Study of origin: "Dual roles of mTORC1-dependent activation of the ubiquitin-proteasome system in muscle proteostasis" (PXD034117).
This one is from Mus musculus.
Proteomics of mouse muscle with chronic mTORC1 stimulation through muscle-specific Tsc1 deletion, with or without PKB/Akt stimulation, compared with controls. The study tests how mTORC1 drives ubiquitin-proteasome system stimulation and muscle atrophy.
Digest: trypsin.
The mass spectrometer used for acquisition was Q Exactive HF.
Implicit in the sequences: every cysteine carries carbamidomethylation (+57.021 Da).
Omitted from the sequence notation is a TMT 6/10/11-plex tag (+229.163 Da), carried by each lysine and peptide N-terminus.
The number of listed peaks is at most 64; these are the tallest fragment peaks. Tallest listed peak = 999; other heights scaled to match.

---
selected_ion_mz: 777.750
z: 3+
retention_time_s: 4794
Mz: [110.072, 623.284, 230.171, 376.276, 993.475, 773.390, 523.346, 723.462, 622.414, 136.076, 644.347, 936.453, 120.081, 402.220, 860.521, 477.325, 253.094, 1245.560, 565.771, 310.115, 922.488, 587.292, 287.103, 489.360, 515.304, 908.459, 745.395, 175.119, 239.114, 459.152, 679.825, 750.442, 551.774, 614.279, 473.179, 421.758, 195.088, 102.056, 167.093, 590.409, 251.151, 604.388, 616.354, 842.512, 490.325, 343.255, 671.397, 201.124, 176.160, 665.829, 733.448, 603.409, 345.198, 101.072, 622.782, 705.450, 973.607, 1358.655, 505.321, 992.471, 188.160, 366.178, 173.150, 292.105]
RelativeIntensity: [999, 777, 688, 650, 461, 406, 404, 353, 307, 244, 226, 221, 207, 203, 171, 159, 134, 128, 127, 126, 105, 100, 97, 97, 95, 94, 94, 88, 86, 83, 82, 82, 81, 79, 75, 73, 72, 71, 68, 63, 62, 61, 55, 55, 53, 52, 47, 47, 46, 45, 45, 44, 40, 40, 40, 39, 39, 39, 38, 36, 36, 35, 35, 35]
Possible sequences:
* GDLEEYGHDLLHTVFK, 90%
PTMs: only the fixed ones
Chemical formula: C101[13C]8H165N23[15N]2O31
Calculated monoisotopic mass: 2330.2312 Da
Share of listed intensity explained: 83%
Cleavages seen: 14 of 15
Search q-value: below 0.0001
From protein: Nicotinamide phosphoribosyltransferase (Nampt, Q99KQ4)
Protein positions: 448-463
Neutral mass: 2330.228 Da
Order not fixed by the main ion series: G1-D2
Identified fragments:
- 376.276: y1 +K
- 523.346: y2 +F
- 622.414: y3 +V
- 723.462: y4 +T
- 860.521: y5 +H
- 973.607: y6 +L
- 402.220: b2 +GD
- 515.304: b3 +L
- 644.347: b4 +E
- 773.390: b5 +E
- 936.453: b6 +Y
- 993.475: b7 +G
- 565.771: b8^2+ +H
- 1245.560: b9 +D
- 623.284: b9^2+
- 1358.655: b10 +L
- 679.825: b10^2+
- 705.450: y4-H2O
- 842.512: y5-H2O
- 421.758: y5-H2O^2+
- 614.279: b9-H2O^2+
- 616.354: a4
- 745.395: a5
- 908.459: a6
- 167.093: int. GH-CO
- 195.088: int. GH
- 201.124: int. TV
- 239.114: int. HT
- 251.151: int. LH
- 253.094: int. HD
- 310.115: int. GHD
- 366.178: int. HDL
- 473.179: int. YGHD
- 102.056: Imm-E
- 110.072: Imm-H
- 120.081: Imm-F
- 136.076: Imm-Y
- 230.171: tag ion